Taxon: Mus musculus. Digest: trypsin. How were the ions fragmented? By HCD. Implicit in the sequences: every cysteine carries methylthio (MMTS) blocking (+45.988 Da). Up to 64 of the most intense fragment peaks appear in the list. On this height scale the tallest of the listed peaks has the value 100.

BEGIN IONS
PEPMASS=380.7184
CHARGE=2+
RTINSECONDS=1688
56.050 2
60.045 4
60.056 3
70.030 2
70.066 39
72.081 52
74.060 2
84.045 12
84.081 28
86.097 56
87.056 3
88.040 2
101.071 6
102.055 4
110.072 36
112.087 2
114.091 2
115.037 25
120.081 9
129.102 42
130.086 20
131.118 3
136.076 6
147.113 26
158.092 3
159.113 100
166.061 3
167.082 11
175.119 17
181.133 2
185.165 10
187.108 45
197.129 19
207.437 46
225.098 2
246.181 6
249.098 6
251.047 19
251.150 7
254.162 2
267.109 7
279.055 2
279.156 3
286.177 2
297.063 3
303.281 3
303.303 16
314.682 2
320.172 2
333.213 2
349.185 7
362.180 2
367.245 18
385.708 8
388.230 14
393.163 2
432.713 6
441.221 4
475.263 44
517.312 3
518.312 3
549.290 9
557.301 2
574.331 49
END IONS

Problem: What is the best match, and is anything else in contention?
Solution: SVVSGGVR (fairly high, 95%)

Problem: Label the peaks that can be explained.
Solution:
m/z 60.045: a1
m/z 72.081: imm. V
m/z 112.087: imm. R-NH3
m/z 158.092: y1-NH3
m/z 159.113: a2
m/z 175.119: y1
m/z 187.108: b2
m/z 279.156: y6-NH3++
m/z 286.177: b3
m/z 388.230: y4
m/z 475.263: y5
m/z 557.301: y6-NH3
m/z 574.331: y6

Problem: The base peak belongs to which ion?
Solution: At m/z 159.113 the ion is a2, which denotes the first 2 residues (SV), charge 1+, minus CO.